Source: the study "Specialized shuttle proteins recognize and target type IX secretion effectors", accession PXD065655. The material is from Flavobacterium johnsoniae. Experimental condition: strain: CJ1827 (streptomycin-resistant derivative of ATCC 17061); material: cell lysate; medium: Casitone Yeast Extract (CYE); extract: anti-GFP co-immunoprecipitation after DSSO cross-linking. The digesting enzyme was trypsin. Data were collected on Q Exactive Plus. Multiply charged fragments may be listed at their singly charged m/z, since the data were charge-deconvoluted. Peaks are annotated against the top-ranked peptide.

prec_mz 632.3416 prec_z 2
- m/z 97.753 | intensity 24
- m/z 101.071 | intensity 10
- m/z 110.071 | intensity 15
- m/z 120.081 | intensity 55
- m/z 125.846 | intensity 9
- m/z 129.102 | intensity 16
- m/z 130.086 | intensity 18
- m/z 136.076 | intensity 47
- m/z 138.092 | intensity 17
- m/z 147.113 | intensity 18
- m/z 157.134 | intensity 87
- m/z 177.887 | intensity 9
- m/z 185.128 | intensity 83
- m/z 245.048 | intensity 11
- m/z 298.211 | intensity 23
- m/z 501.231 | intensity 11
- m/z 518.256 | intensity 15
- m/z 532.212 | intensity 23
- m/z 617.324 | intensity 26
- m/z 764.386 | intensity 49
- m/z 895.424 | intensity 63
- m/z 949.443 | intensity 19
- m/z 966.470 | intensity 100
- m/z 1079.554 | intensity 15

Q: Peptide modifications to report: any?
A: No modifications to list.

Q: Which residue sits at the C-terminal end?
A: Lysine, symbol K.

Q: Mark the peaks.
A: 147.113 is y1 | 518.256 is y4 | 617.324 is y5 | 764.386 is y6 | 895.424 is y7 | 966.470 is y8 | 1079.554 is y9 | 185.128 is b2 | 298.211 is b3 | 129.102 is y1-H2O | 130.086 is y1-NH3 | 501.231 is y4-NH3 | 949.443 is y8-NH3 | 157.134 is a2 | 101.071 is Imm-Q | 120.081 is Imm-F

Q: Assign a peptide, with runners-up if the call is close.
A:
#1 AIIAMFVQQDK, secure, 99%

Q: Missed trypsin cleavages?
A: No missed cleavages.